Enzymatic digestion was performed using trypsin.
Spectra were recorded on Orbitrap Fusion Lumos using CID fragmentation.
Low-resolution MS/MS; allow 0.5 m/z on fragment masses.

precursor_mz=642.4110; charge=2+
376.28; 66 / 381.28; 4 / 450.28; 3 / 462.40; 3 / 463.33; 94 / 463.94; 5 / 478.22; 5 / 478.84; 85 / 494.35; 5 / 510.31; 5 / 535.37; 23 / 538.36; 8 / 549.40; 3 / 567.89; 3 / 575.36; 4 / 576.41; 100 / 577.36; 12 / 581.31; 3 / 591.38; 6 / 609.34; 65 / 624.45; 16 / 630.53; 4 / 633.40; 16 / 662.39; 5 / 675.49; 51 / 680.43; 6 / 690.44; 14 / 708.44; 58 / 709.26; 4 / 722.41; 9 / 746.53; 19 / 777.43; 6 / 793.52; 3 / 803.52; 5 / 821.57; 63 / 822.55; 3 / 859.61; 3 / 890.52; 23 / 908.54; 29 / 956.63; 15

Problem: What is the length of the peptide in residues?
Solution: The peptide is 10 residues long.

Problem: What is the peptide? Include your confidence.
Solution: VDLPLAVLSK[TMT6plex] - 99%

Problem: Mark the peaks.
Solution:
376.28: y1
463.33: y2
478.84: y7++
510.31: a5
535.37: y8++
538.36: b5
576.41: y3
577.36: y3 isotope
591.38: b6-H2O
609.34: b6
633.40: precursor-H2O++
675.49: y4
680.43: a7
690.44: b7-H2O
708.44: b7
709.26: b7 isotope
746.53: y5
793.52: a8
803.52: b8-H2O
821.57: b8
822.55: b8 isotope
859.61: y6
890.52: b9-H2O
908.54: b9
956.63: y7